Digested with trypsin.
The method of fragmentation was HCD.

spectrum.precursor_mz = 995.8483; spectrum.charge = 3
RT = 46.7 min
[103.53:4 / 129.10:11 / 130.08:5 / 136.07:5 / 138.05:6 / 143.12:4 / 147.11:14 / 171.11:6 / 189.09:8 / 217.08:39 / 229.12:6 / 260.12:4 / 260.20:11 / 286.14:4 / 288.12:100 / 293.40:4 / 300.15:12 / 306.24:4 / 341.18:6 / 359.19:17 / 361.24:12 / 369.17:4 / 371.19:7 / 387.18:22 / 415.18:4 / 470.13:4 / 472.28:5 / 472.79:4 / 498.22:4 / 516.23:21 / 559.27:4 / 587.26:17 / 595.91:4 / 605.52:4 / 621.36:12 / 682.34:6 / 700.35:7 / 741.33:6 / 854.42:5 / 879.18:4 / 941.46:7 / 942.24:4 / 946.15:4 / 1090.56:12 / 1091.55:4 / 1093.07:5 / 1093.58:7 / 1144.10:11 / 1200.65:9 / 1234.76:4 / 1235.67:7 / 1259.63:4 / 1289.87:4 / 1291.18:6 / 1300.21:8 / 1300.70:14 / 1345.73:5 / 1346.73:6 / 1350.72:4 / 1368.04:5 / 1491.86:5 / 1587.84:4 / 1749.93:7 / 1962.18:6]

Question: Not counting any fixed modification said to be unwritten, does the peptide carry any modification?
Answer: No, there is none to report.

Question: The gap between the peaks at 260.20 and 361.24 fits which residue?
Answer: A difference of 101.04 is observed; it matches threonine (T), residue mass 101.05.

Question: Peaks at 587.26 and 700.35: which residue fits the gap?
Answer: Subtraction gives 113.09, which matches the residue mass of leucine or isoleucine (L/I) (113.08).

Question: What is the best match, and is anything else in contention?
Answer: TDAVEALTALNHYQIRVPNGSNPYTLK
Assignment confidence: confident, 99%

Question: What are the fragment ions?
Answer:
147.11,y1
260.20,y2
361.24,y3
621.36,y5
1090.56,y10
1345.73,y12
1749.93,y15
1093.07,y19^2
1235.67,y22^2
1300.21,y23^2
217.08,b2
288.12,b3
387.18,b4
516.23,b5
587.26,b6
700.35,b7
129.10,y1-H2O
130.08,y1-NH3
1291.18,y23-H2O^2
369.17,b4-H2O
498.22,b5-H2O
682.34,b7-H2O
854.42,b9-H2O
189.09,a2
260.12,a3
359.19,a4
559.27,a6
143.12,AV-CO internal
171.11,AV internal
229.12,VE internal
286.14,DAV internal
300.15,AVE internal
371.19,AVEA internal
136.07,imm Y
1346.73,y12 iso1

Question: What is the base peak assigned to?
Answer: That peak, m/z 288.12, is b3: the first 3 residues (TDA), charge 1+.